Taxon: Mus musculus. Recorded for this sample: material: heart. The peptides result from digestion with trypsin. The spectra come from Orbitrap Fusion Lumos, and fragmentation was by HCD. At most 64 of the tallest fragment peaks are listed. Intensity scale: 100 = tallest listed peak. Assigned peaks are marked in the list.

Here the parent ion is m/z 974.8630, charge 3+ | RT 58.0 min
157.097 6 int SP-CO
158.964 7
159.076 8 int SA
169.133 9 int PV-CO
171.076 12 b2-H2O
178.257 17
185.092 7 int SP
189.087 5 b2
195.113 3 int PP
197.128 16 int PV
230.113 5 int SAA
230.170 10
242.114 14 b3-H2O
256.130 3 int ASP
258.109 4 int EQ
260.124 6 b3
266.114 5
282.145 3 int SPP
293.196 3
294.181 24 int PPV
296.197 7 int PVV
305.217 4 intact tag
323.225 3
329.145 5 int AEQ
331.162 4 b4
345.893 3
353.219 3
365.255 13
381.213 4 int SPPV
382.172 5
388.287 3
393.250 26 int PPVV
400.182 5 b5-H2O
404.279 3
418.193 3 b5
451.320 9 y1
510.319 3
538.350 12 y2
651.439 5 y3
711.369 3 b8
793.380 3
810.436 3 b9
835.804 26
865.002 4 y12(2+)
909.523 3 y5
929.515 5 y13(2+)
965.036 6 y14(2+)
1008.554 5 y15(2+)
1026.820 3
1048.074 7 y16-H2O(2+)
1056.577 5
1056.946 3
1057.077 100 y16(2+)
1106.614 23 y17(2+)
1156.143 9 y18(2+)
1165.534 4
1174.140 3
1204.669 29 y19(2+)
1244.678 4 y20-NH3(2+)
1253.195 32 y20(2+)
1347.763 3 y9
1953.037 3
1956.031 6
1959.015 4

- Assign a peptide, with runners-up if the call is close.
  {"TSAASPPVVPSAEQPRPIVEEELSK(tmtpro)": "99%"}

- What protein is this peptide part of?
  Protein phosphatase inhibitor 2 (Ppp1r2, Q9DCL8), residues 19 to 43.

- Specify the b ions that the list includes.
  b2, b3, b4, b5, b8 and b9.

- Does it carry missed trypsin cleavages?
  There are none.